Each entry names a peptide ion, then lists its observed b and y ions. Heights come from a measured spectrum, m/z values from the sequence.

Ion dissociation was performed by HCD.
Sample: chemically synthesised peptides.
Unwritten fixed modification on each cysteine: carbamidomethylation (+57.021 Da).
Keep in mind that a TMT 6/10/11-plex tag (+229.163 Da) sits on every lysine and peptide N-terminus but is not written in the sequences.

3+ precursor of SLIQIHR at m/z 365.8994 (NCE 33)
156.593 500 "y2++"
175.119 3101 "y1"
213.135 200 "y3++"
312.178 2600 "y2"
317.202 4099 "b1"
425.262 3101 "y3"
430.286 10000 "b2"
543.370 2800 "b3"
553.320 2300 "y4"
666.405 100 "y5"
671.429 700 "b4"

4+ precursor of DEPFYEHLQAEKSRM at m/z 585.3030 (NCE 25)
443.582 6665 "y9+++"
539.797 6665 "y7++"
574.267 6665 "b7++"
596.339 10000 "y8++"
664.869 6665 "y9++"
718.361 3333 "b4"
729.390 3333 "y10++"

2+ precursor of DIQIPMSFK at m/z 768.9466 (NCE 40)
345.197 5898 "b1"
376.276 3301 "y1"
458.281 3301 "b2"
523.344 1100 "y2"
586.340 10000 "b3"
610.376 1801 "y3"
699.424 2800 "b4"
741.417 600 "y4"
796.477 100 "b5"
838.469 5698 "y5"
927.517 200 "b6"
951.553 500 "y6"
1014.549 100 "b7"
1079.612 200 "y7"
1192.696 100 "y8"

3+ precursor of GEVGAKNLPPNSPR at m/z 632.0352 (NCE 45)
175.119 4299 "y1"
272.172 2700 "y2"
285.653 200 "y5++"
287.192 1801 "b1"
334.180 200 "y6++"
359.204 1400 "y3"
416.234 5498 "b2"
473.247 600 "y4"
500.813 3401 "b6++"
515.303 2100 "b3"
557.835 10000 "b7++"
570.299 2300 "y5"
572.324 3000 "b4"
614.377 2400 "b8++"
643.361 1899 "b5"
662.903 200 "b9++"
667.352 7500 "y6"
690.401 300 "y11++"
739.936 300 "y12++"
780.436 1400 "y7"
804.457 200 "y13++"
894.479 1300 "y8"
1000.619 200 "b6"
1114.662 700 "b7"
1379.796 400 "y11"

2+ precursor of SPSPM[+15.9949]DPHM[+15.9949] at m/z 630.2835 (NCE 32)
166.053 230 "y1"
303.112 1609 "y2"
317.202 1379 "b1"
400.165 9194 "y3"
501.287 1265 "b3"
547.761 1494 "b8++"
745.375 460 "b5"
759.280 230 "y6"
860.402 10000 "b6"
943.365 230 "y8"
957.455 345 "b7"

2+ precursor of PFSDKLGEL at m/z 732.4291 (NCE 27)
474.291 1100 "b2"
517.308 1400 "b5++"
561.323 400 "b3"
573.850 3201 "b6++"
602.361 1600 "b7++"
666.882 10000 "b8++"
676.350 7798 "b4"
788.508 5298 "y5"
903.535 400 "y6"
990.567 900 "y7"
1137.635 400 "y8"

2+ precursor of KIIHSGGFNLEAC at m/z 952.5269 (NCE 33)
179.048 900 "y1"
250.086 600 "y2"
547.858 600 "b6++"
576.369 1500 "b7++"
587.428 1300 "b1"
649.903 2000 "b8++"
700.512 1200 "b2"
706.924 10000 "b9++"
763.466 4199 "b10++"
813.596 1600 "b3"
827.988 6699 "b11++"
863.506 2300 "b12++"
867.367 100 "y8"
950.655 1200 "b4"
1037.687 400 "b5"
1091.458 300 "y10"
1094.709 100 "b6"
1151.730 200 "b7"
1204.542 100 "y11"
1298.798 200 "b8"
1412.841 200 "b9"

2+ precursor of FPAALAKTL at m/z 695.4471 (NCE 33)
377.239 10000 "b1"
474.291 200 "b2"
507.331 800 "y8++"
545.328 400 "b3"
579.376 1801 "b7++"
590.407 800 "y3"
616.366 800 "b4"
629.900 1500 "b8++"
661.445 1200 "y4"
729.450 600 "b5"
774.529 700 "y5"
800.487 400 "b6"
845.566 600 "y6"
916.603 300 "y7"
1013.656 6699 "y8"

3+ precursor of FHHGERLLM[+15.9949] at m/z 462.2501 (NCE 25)
166.053 1500 "y1"
257.652 500 "b2++"
279.137 300 "y2"
326.182 2900 "b3++"
354.693 1000 "b4++"
377.239 1500 "b1"
419.214 200 "b5++"
436.226 9102 "y7++"
497.264 400 "b6++"
504.756 200 "y8++"
514.298 10000 "b2"
548.323 200 "y4"
553.806 600 "b7++"
610.349 2200 "b8++"
677.365 700 "y5"
734.387 6201 "y6"
871.445 400 "y7"

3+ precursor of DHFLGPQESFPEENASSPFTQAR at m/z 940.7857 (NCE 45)
175.119 1700 "y1"
241.632 600 "b2++"
246.156 400 "y2"
315.166 1100 "b3++"
345.197 5698 "b1"
371.708 200 "b4++"
374.215 400 "y3"
400.219 1000 "b5++"
448.745 200 "b6++"
475.262 400 "y4"
482.256 10000 "b2"
512.774 200 "b7++"
622.331 200 "y5"
629.324 5498 "b3"
719.383 1000 "y6"
742.409 2300 "b4"
799.430 2100 "b5"
806.416 400 "y7"
893.448 500 "y8"
964.485 300 "y9"
1024.541 100 "b7"
1078.528 300 "y10"
1207.570 200 "y11"
1433.666 200 "y13"